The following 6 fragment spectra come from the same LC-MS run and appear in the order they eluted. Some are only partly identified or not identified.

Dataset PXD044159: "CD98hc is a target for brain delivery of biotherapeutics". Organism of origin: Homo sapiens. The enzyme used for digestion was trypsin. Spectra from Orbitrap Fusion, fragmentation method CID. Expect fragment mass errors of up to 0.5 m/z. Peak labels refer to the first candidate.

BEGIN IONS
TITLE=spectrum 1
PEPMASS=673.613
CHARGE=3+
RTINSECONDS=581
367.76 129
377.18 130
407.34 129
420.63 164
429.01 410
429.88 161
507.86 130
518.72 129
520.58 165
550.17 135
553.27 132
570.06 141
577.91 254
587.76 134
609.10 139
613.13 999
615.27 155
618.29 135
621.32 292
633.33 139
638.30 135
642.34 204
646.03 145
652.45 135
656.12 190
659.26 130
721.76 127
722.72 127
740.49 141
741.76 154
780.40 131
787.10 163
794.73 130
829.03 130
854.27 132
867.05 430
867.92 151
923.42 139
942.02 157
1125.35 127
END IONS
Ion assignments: -
Plausible peptides: unknown
Measured neutral mass: 2017.817 Da

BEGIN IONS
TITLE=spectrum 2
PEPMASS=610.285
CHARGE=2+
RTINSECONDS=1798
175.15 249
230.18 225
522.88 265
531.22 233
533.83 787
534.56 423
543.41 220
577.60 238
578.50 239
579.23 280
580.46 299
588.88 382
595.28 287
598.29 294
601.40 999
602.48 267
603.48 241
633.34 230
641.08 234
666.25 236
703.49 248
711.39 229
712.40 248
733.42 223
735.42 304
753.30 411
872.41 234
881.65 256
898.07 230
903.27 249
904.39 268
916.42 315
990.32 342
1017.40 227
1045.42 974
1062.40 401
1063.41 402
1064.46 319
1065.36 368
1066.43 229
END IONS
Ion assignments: 175.15 (y1), 903.27 (y7), 579.23 (b3), 666.25 (b4), 753.30 (b5), 916.42 (b6), 1045.42 (b7), 1017.40 (a7), 601.40 (precursor-H2O(2+))
Plausible peptides: {"[+229.1629]-SMMSSYER": "85%"}
PTMs: a TMT 6/10/11-plex tag on the N-terminus
Measured neutral mass: 1218.555 Da

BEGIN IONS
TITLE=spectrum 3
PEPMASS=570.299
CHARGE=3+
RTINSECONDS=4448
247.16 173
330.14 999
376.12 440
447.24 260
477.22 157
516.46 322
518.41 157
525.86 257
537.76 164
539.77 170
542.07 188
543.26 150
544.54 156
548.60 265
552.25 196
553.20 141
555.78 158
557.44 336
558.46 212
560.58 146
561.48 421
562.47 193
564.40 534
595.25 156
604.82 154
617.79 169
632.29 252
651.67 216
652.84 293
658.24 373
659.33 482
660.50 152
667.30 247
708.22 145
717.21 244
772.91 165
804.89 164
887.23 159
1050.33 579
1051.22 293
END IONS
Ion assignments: -
Plausible peptides: not identified
Measured neutral mass: 1707.875 Da

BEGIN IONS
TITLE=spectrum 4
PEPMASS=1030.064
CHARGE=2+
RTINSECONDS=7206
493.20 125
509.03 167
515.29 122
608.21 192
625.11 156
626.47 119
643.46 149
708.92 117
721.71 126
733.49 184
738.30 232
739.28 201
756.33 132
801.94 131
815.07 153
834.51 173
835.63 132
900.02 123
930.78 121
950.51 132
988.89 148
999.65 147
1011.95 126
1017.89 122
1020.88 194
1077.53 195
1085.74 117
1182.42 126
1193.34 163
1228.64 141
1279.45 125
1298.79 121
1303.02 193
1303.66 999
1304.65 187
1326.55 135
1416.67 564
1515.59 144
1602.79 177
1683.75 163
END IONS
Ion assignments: -
Plausible peptides: unknown
Measured neutral mass: 2058.113 Da

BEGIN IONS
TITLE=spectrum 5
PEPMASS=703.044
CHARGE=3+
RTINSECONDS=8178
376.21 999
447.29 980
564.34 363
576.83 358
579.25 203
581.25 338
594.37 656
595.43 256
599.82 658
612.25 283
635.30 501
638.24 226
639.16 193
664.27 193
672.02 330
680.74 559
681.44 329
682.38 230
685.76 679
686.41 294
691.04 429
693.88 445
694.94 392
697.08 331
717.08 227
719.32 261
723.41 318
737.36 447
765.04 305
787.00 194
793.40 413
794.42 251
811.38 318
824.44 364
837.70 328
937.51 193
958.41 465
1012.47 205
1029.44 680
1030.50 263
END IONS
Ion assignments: 579.25 (y4), 737.36 (y6), 564.34 (b8(2+)), 599.82 (b9(2+)), 635.30 (b10(2+)), 685.76 (b11(2+)), 765.04 (b13(2+)), 719.32 (y6-H2O), 697.08 (precursor-H2O(3+))
Plausible peptides: {"[+229.1629]-LQEVEAEVAATGTYQLR": "60%"}
Measured neutral mass: 2106.110 Da

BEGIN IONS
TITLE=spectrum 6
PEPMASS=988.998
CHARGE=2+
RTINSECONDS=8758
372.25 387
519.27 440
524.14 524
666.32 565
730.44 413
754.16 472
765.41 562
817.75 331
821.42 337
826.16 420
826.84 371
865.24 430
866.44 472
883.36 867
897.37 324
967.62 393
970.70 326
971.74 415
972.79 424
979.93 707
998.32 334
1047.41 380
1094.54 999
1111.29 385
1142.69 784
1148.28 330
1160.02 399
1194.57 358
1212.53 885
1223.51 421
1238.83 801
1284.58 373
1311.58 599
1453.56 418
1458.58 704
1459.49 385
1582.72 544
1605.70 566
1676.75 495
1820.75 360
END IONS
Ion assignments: 524.14 (y4), 754.16 (y6), 883.36 (y7), 998.32 (y8), 1111.29 (y9), 1212.53 (y10), 1311.58 (y11), 1458.58 (y12), 1605.70 (y13), 1676.75 (y14), 372.25 (b2), 519.27 (b3), 666.32 (b4), 765.41 (b5), 866.44 (b6), 1094.54 (b8), 1223.51 (b9), 1453.56 (b11), 1582.72 (b12), 979.93 (precursor-H2O(2+)), 1459.49 (y12 iso1)
Plausible peptides: {"[+229.1629]-AAFFVTLDETEEGYR": "90%"}
PTMs: a TMT 6/10/11-plex tag on the N-terminus
Measured neutral mass: 1975.981 Da